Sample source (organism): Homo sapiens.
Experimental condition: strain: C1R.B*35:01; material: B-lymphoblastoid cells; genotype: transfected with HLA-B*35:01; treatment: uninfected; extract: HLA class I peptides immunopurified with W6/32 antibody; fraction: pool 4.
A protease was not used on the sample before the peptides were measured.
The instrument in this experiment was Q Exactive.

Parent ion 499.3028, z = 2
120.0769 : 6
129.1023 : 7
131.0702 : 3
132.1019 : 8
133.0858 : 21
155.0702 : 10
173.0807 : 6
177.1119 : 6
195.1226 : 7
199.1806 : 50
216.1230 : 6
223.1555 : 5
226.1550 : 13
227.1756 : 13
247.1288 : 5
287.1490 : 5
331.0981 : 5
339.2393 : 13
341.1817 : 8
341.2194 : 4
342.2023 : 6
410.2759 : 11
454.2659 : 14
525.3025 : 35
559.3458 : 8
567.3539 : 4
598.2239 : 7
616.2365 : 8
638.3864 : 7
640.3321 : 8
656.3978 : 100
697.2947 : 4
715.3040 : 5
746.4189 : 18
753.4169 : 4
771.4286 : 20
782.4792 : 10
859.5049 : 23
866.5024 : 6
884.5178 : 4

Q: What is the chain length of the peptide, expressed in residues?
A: 9 residues long.

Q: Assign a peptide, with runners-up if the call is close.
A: LLDPKIADL, 0.99

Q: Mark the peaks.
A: 656.3978: y6, 199.1806: a2, 525.3025: int(PKIAD), 771.4286: y7, 454.2659: int(LDPK), 226.1550: int(PK), 339.2393: int(PKI), 227.1756: b2, 410.2759: int(PKIA), 341.1817: int(DPK), 559.3458: y5, 132.1019: y1, 638.3864: y6-H2O, 342.2023: b3, 866.5024: b8, 247.1288: y2, 884.5178: y8, 567.3539: b5, 753.4169: y7-H2O

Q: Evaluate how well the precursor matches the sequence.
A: The deviation from the calculated m/z of 499.3001 is +5.5 ppm.

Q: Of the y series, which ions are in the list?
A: y1, y2, y5, y6, y7 and y8.

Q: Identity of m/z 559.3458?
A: The annotation at m/z 559.3458 is y5, which stands for the last 5 residues (KIADL), charge 1+.

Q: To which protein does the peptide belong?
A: General transcription and DNA repair factor IIH helicase subunit XPD (ERCC2, P18074), residues 212 to 220.